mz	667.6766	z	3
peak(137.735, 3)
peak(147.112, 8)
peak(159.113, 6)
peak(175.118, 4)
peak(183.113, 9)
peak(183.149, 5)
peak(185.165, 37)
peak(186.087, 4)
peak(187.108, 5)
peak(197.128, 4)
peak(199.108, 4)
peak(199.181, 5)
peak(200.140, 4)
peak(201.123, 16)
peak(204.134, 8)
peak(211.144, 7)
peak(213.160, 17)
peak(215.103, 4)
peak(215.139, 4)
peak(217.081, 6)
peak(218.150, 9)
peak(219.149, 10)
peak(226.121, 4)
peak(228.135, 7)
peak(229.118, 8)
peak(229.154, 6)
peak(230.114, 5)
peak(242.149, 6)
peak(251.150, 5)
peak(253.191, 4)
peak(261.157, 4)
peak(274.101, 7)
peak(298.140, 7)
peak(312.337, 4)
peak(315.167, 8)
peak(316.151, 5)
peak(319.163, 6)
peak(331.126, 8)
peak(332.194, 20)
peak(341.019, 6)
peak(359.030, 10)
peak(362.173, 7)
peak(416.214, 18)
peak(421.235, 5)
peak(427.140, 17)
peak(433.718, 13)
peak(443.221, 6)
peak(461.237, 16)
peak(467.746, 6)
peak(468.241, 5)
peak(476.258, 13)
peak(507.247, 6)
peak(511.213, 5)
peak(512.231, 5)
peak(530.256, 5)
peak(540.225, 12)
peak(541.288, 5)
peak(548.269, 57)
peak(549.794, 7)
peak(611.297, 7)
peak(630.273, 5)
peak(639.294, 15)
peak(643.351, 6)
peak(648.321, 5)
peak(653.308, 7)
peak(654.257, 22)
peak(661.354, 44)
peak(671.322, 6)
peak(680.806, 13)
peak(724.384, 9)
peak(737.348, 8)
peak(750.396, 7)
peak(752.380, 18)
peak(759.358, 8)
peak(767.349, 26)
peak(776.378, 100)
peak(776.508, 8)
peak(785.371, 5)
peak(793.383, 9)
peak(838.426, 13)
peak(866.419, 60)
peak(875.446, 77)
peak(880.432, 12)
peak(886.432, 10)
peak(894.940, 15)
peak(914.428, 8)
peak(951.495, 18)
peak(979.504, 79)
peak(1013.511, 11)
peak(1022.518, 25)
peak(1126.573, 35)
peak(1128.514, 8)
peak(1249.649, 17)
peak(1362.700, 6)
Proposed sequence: VLC(+57.02)EHLNLFVDLSENAK (confident)
Modified residues: carbamidomethylation on C3; Molecular formula: C88H141N23O28S; Monoisotopic mass: 2000.0037 Da; Precursor mass error: +2.1 ppm; Explained intensity: 68%; Backbone bonds with an ion: 14 of 16; Protein match: DNA-directed RNA polymerase subunit alpha (rpoA, B0MGW4); Protein positions: 219-235; Protein's organism: Anaerostipes caccae; Measured neutral mass: 2000.008 Da; Stretches of unproven order: V1-L2, C3-E4
Marked peaks: y7 at 776.378, b8 at 979.504, y8 at 875.446, b7 at 866.419, y5 at 548.269, y6 at 661.354, a2 at 185.165, b9 at 1126.573, y9 at 1022.518, y3 at 332.194, b6 at 752.380, y11 at 1249.649, int. C(+57.02)EH at 427.140, b2 at 213.160, y2-NH3 at 201.123, y4 at 461.237, y15^2 at 894.940, b5 at 639.294, a7 at 838.426, b7^2 at 433.718, int. LC(+57.02)EH at 540.225, a6 at 724.384, y2 at 218.150, int. SEN at 331.126, y3-NH3 at 315.167, y7-NH3 at 759.358, y1 at 147.112, int. DL at 229.118, int. FVD at 362.173, int. LN at 228.135, int. DLS-H2O at 298.140, a5 at 611.297, y13^2 at 750.396, int. SE at 217.081, y4-H2O at 443.221, y5-H2O at 530.256, int. VD-CO at 187.108, int. HL at 251.150, int. DLS at 316.151, int. NA at 186.087, int. VD at 215.103, y2-H2O at 200.140

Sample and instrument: Organisms in this study: Anaerostipes caccae and Pseudoramibacter alactolyticus. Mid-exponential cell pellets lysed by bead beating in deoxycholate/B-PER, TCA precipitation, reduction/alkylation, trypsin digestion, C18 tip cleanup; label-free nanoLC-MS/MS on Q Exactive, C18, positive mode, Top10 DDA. The sample: material: cells; time: mid-exponential phase. Digestion protease: trypsin. The instrument was Q Exactive, and the fragmentation method was HCD.